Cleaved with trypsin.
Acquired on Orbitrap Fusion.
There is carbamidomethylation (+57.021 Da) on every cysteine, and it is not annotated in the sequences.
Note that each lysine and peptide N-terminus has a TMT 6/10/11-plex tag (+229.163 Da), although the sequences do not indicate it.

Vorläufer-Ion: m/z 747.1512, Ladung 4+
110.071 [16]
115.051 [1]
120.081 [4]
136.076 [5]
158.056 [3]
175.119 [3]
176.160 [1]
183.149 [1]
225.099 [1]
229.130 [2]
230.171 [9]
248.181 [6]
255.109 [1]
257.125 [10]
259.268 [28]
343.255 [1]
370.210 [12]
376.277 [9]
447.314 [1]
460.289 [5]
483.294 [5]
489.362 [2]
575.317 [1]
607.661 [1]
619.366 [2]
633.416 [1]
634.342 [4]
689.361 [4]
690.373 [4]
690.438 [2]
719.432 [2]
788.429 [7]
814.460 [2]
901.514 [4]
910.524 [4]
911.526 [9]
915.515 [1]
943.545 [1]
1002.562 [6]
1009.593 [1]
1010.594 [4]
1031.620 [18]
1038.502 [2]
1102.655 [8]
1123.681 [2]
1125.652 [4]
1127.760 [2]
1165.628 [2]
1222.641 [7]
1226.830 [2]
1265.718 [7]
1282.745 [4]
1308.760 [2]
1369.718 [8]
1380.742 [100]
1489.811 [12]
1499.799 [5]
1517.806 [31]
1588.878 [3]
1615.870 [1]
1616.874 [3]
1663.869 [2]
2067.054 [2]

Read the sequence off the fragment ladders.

For precursor m/z 747.1512 and charge 4+: neutral mass 2984.576 Da.

With water plus a proton (19.018) as the starting point, the y ladder from the C-terminus reads:
y1 175.119: +156.101 = R
y ion 460.289: +285.170 = residues left unassigned
y ion 575.317: +115.028 = D
y ion 689.361: +114.044 = N
y ion 788.429: +99.068 = V
y ion 901.514: +113.085 = L/I
y ion 1002.562: +101.048 = T
y ion 1165.628: +163.066 = Y
y ion 1222.641: +57.013 = G
y ion 1369.718: +147.077 = F
Delta mass, final y ion to intact peptide (MH+): 1615.86 = residues left unassigned

In the b series, reading runs from the N-terminus and begins at a proton (1.007):
b1 343.255: +342.248 = L/I with the terminal +229.16
b ion 1031.620: +688.365 = residues left unassigned
b ion 1102.655: +71.035 = A
b ion 1265.718: +163.063 = Y
b ion 1380.742: +115.024 = D
b ion 1517.806: +137.064 = H
b ion 1616.874: +99.068 = V

From these steps alone: L{688.365}AYDHVFGYTLVND{285.170}R. Leu and Ile weigh the same, so both are written L.

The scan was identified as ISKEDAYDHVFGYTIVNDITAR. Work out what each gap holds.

Gap 688.365 -> SK(tmt)ED (688.359)
Gap 285.170 -> ITA (285.169)
The whole peptide comes to 2984.565 Da, against 2984.576 measured.

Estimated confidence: confident
Ions assigned: 110.071 is immonium H | 120.081 is immonium F | 136.076 is immonium Y | 175.119 is y1 | 229.130 is y2-17 | 230.171 is tag ion | 343.255 is b1 | 460.289 is y4 | 575.317 is y5 | 607.661 is b12(3+) | 689.361 is y6 | 788.429 is y7 | 901.514 is y8 | 1002.562 is y9 | 1031.620 is b5 | 1102.655 is b6 | 1165.628 is y10 | 1222.641 is y11 | 1265.718 is b7 | 1369.718 is y12 | 1380.742 is b8 | 1489.811 is a9 | 1499.799 is b9-18 | 1517.806 is b9 | 1588.878 is a10 | 1616.874 is b10 | 2067.054 is b14-18